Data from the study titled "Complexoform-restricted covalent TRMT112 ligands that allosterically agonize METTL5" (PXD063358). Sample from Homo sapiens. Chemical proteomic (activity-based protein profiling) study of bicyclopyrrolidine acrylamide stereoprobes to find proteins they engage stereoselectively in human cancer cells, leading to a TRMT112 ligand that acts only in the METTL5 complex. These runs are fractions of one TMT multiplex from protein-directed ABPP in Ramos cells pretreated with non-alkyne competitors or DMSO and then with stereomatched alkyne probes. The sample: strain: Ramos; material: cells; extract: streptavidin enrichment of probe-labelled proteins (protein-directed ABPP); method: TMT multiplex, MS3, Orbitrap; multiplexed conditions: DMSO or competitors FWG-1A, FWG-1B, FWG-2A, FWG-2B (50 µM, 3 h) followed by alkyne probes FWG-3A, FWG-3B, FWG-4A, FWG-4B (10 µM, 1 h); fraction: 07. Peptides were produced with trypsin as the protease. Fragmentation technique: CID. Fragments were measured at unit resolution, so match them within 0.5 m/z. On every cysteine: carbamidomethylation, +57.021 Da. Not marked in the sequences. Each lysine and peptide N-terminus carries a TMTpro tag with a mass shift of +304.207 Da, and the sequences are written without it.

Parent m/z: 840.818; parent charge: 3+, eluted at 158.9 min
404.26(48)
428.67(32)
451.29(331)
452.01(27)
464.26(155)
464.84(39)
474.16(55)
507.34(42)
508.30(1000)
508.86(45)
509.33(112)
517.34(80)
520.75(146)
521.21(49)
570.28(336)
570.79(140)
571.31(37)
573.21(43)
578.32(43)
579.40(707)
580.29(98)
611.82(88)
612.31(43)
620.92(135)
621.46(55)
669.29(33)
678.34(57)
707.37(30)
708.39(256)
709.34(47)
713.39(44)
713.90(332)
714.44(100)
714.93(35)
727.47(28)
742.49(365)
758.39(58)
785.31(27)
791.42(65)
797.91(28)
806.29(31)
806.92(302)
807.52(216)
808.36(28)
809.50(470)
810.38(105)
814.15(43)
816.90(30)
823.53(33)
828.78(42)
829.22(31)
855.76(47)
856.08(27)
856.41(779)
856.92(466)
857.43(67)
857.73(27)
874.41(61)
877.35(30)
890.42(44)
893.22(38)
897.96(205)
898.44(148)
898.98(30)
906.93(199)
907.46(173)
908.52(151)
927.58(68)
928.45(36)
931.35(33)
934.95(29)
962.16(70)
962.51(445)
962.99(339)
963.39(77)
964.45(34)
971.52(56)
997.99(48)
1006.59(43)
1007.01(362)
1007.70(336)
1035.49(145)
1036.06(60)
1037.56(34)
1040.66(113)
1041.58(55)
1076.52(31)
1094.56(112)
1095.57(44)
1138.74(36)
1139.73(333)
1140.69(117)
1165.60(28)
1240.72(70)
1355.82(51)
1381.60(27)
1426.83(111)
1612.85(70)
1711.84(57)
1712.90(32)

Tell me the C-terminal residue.
Lysine, symbol K.

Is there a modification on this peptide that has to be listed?
No, nothing to report.

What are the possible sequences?
VLPLEALVTDAGEVTEAGK (99%)

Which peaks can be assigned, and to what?
b1 (404.26), y1 (451.29), b6++ (464.26), y2 (508.30), b2 (517.34), b7++ (520.75), y3 (579.40), y3 isotope (580.29), b9-H2O++ (611.82), b9++ (620.92), y4 (708.39), y4 isotope (709.34), b11++ (713.90), b4 (727.47), b12++ (742.49), y5-H2O (791.42), b13++ (806.92), y5 (809.50), y5 isotope (810.38), b14++ (856.92), y15++ or b15-H2O++ (897.96), b15++ (906.93), y6 (908.52), b6 (927.58), b6 isotope (928.45), b16-H2O++ (962.51), b16++ (971.52), b17++ (1007.01), b18++ (1035.49), y7 (1037.56), b7 (1040.66), b7 isotope (1041.58), y8 (1094.56), y8 isotope (1095.57), b8 (1139.73), b8 isotope (1140.69), y9 (1165.60), b9 (1240.72), b10 (1355.82), b11 (1426.83), b13 (1612.85)

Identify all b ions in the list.
b1, b2, b4, b6, b7, b8, b9, b10, b11, b12, b13, b14, b15, b16, b17 and b18.